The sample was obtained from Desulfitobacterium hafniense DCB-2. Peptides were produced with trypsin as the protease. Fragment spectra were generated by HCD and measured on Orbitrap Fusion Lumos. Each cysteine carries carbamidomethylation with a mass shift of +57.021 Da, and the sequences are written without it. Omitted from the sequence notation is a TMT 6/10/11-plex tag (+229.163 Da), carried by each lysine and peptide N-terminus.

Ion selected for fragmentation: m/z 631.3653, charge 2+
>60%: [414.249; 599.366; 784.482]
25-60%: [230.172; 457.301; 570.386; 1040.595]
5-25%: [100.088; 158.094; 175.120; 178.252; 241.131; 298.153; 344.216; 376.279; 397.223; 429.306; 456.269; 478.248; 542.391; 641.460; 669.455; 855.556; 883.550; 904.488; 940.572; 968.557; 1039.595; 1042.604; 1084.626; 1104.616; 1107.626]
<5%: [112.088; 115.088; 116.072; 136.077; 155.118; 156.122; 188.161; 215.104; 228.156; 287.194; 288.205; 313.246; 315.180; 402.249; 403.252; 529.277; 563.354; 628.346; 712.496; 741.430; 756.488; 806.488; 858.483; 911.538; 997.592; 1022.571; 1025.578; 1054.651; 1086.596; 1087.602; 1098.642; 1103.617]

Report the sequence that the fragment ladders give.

The 2+ precursor ion, m/z 631.3653, has neutral mass 1260.716 Da.

From a start of one proton (1.007), the b ions read from the N-terminal end:
b1 287.194: +286.187 = G with the terminal +229.16
b2 344.216: +57.022 = G
b3 457.301: +113.085 = L/I
b4 570.386: +113.085 = L/I
b5 669.455: +99.069 = V
b6 784.482: +115.027 = D
b7 883.550: +99.068 = V
b8 940.572: +57.022 = G
b9 1087.602: +147.030 = M(+15.99)
Last b ion to whole peptide (MH+, less water): 156.11 = R

GGLIVDVGM[+15.9949]R is the matched peptide, and its calculated mass is 1260.706 Da. These steps cannot tell L from I.

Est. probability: 99%
Identified fragments:
- imm R-NH3, 112.088
- y1-NH3, 158.094
- y1, 175.120
- intact tag, 230.172
- b1, 287.194
- y3-CH4SO, 315.180
- b2, 344.216
- y4-CH4SO, 414.249
- a3, 429.306
- b3, 457.301
- y4, 478.248
- y5-CH4SO, 529.277
- a4, 542.391
- b4, 570.386
- prec-CH4SO++, 599.366
- y6-CH4SO, 628.346
- a5, 641.460
- b5, 669.455
- y7-CH4SO, 741.430
- a6, 756.488
- b6, 784.482
- a7, 855.556
- b7, 883.550
- y9-CH4SO, 911.538
- b8, 940.572
- b9, 1087.602